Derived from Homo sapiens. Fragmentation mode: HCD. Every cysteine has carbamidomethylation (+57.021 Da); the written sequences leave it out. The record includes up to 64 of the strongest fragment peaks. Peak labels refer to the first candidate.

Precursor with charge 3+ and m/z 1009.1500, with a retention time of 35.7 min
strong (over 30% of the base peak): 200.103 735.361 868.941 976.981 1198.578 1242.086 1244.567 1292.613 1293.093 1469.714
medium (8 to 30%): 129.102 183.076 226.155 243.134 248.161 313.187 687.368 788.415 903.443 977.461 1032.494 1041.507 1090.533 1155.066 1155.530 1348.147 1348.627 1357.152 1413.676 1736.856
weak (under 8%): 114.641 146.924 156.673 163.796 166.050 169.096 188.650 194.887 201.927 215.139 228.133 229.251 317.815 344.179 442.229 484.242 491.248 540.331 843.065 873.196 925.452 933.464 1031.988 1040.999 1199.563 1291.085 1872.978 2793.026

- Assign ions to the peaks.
  248.161 y2+ +TK | 491.248 y4+ +QD | 687.368 y6+ +PV | 788.415 y7+ +T | 903.443 y8+ +D | 1244.567 y11+ +PED | 1469.714 y13+ +PK | 735.361 y13++ | 1736.856 y16+ +PAV | 868.941 y16++ | 933.464 y17++ +E | 976.981 y18++ +S | 1040.999 y19++ +Q | 1090.533 y20++ +V | 1155.066 y21++ +E | 1198.578 y22++ +S | 1242.086 y23++ +S | 1292.613 y24++ +T | 1357.152 y25++ +E | 1413.676 y26++ +L | 200.103 b2+ +AQ | 313.187 b3+ +L | 442.229 b4+ +E | 129.102 y1-H2O+ | 1031.988 y19-H2O++ | 1032.494 y19-NH3++ | 1348.147 y25-H2O++ | 1348.627 y25-NH3++ | 183.076 b2-NH3+ | 169.096 internal-PA | 215.139 internal-LE-CO | 226.155 internal-PK | 228.133 internal-VQ | 243.134 internal-LE | 344.179 internal-LET | 1041.507 y19++ isotope

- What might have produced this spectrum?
  AQLETSSEVQSEPAVPKPEDDTPVQDTK 99%

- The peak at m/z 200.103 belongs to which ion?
  The ion at m/z 200.103 is b2+, corresponding to the first 2 residues (AQ), charge 1+.

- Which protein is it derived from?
  CapZ-interacting protein (RCSD1, Q6JBY9), residues 388 to 415.

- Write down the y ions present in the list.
  y2, y4, y6, y7, y8, y11, y13, y16, y17, y18, y19, y20, y21, y22, y23, y24, y25 and y26.